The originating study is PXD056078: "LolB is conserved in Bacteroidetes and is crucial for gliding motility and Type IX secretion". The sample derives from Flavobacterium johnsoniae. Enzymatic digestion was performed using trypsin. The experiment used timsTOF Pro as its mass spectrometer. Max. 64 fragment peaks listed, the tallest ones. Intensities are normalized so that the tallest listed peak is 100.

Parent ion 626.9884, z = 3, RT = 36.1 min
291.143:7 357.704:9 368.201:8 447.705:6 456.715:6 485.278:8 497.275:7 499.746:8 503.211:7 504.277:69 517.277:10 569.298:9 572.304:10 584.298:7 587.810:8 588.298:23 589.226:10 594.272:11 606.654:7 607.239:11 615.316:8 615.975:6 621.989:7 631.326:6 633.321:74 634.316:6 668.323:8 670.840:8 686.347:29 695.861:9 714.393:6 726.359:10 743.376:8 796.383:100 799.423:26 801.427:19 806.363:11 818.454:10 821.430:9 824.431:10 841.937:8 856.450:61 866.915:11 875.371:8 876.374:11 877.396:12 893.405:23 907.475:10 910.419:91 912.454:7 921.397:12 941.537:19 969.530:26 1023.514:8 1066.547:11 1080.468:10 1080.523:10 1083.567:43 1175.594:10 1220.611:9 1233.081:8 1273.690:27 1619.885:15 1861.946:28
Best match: NDKLTGGLGLNYETLDR, probability 99%
Theoretical neutral mass: 1877.9483 Da | Bonds covered: 8 of 16 | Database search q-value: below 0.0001 | Source protein: TonB-dependent receptor (Fjoh_0249, A5FND5) | Position in protein: 330-346 | Organism: Flavobacterium johnsoniae | Measured neutral mass: 1877.943 Da
Fragment matches: b10^2 485.278, y4 504.277, b5 572.304, y10-H2O^2 588.298, y5-H2O 615.316, y5 633.321, b7-H2O 668.323, b7 686.347, y13-H2O^2 695.861, y6 796.383, b8 799.423, b9 856.450, y7-NH3 893.405, y7 910.419, a10 941.537, b10 969.530, y8 1023.514, b11-NH3 1066.547, y9 1080.523, b11 1083.567, y10-H2O 1175.594